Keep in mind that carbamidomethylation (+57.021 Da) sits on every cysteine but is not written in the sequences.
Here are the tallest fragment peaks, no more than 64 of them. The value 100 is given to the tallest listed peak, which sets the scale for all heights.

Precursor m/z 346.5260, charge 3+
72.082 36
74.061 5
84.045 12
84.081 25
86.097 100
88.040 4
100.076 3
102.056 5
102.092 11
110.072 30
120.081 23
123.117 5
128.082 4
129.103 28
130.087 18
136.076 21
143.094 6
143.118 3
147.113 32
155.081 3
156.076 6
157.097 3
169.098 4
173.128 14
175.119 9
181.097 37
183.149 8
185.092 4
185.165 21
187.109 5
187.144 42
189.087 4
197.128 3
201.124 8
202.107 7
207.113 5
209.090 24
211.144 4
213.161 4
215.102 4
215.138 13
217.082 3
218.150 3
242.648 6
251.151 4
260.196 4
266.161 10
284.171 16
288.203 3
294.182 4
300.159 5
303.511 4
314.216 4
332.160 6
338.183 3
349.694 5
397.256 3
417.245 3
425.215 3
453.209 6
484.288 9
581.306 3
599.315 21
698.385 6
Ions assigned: 147.113 y1 | 74.061 y1++ | 284.171 y2 | 397.256 y3 | 484.288 y4 | 242.648 y4++ | 599.315 y5 | 300.159 y5++ | 698.385 y6 | 349.694 y6++ | 303.511 y8+++ | 129.103 y1-H2O | 130.087 y1-NH3 | 266.161 y2-H2O | 581.306 y5-H2O | 209.090 b2-H2O | 102.056 a1 | 173.128 int. SL-CO | 183.149 int. PI-CO | 185.165 int. IV-CO | 187.109 int. VD-CO | 201.124 int. SL | 211.144 int. PI | 213.161 int. IV | 215.102 int. VD | 251.151 int. LH | 338.183 int. SLH | 453.209 int. DSLH | 72.082 V immonium | 84.045 E-H2O immonium | 84.081 K-NH3 immonium | 86.097 L/I immonium | 88.040 D immonium | 110.072 H immonium
Peptide call: EPIVDSLHK
P(correct): 0.99
Could also be: none found
Modifications: none; Formula: C46H76N12O15; Calculated mass: 1036.5553 Da; Mass error: +0.8 ppm; Backbone bonds with an ion: 7 of 8; Source protein: Reticulon-like protein (ret-1, G5EDI2); Taxon: Caenorhabditis elegans; Precursor neutral mass: 1036.556 Da

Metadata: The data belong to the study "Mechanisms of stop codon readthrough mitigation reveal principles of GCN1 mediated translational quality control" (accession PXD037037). Organisms in this study: Caenorhabditis elegans and Homo sapiens. For digestion, trypsin was used. Acquisition details: instrument Q Exactive HF, fragmentation HCD.